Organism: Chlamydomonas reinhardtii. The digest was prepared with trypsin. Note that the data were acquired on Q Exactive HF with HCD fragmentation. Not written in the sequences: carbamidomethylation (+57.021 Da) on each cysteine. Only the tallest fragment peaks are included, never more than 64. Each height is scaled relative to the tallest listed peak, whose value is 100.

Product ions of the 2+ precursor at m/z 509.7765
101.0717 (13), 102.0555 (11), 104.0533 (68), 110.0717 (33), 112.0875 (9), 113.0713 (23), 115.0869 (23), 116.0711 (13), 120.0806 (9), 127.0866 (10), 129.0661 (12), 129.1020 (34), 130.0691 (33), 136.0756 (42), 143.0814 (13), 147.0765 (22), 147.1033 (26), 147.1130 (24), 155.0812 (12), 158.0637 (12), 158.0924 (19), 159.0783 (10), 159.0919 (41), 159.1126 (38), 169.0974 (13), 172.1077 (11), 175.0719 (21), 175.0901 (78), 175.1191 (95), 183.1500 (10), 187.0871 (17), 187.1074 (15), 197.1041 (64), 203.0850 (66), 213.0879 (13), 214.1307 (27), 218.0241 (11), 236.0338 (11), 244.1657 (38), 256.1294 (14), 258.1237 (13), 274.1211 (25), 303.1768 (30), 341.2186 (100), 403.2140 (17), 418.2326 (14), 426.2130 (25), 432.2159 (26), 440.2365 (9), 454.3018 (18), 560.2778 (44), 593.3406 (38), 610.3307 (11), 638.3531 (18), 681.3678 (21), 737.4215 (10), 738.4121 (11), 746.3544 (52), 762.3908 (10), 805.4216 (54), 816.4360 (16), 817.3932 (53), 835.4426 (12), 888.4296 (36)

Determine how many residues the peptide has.
Residue count: 9.

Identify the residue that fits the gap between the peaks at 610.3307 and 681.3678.
The peaks are 71.0371 apart, matching alanine (A) with residue mass 71.0371.

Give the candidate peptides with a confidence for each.
GRPDLAAYR - 99%

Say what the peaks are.
ion	m/z
imm. R-NH3	112.0875
imm. Y	136.0756
y(1)-NH3	158.0924
y(1)	175.1191
b(2)-NH3	197.1041
b(2)	214.1307
y(7)++	403.2140
b(4)	426.2130
y(5)	593.3406
b(6)	610.3307
b(7)	681.3678
y(7)	805.4216
Apparently also in the isolation window: MAAWQEQR, charge 2, m/z 510.24; its peaks: b(2) 203.0850, b(3) 274.1211, y(2) 303.1768, y(4) 560.2778, y(5) 746.3544, y(6) 817.3932, y(7) 888.4296